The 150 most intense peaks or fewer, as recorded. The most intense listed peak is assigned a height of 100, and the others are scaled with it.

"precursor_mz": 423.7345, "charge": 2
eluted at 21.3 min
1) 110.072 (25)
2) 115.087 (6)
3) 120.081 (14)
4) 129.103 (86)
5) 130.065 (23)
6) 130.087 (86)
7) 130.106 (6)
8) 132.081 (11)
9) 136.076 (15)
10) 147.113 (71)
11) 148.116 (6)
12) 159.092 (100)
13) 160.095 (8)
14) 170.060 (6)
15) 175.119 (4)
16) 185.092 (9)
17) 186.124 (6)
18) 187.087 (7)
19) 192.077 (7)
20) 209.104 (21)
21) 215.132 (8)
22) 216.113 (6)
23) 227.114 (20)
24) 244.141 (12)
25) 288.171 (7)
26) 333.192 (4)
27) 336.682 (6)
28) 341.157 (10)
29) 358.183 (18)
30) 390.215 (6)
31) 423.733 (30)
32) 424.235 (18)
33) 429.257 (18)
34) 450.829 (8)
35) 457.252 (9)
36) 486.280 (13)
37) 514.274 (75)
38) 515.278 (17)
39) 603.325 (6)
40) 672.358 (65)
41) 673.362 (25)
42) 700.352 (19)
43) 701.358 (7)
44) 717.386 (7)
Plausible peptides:
1) SRNVGWK | 98%
Modified residues: none | Error: +4.3 ppm | Cleavages seen: 5 of 6 | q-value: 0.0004 | Residues whose order the peaks leave open: S1-R2
Ion assignments:
y(1)-H2O: 129.103
y(1)-NH3: 130.087
y(1)-H2O M+1: 130.106
y(1): 147.113
y(1) M+1: 148.116
imm W: 159.092
imm W M+1: 160.095
b(2)-NH3: 227.114
b(2): 244.141
y(2): 333.192
b(3)-NH3: 341.157
b(3): 358.183
y(3): 390.215
parent²⁺: 423.733
parent²⁺ M+1: 424.235
a(4): 429.257
b(4): 457.252
a(5): 486.280
b(5): 514.274
b(5) M+1: 515.278
y(5): 603.325
a(6): 672.358
a(6) M+1: 673.362
b(6): 700.352
b(6) M+1: 701.358

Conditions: The sample originates from Equus caballus. Sample conditions: material: synovial fluid; extract: ProteoMiner depleted. For digestion, trypsin was used. Source instrument: Q Exactive.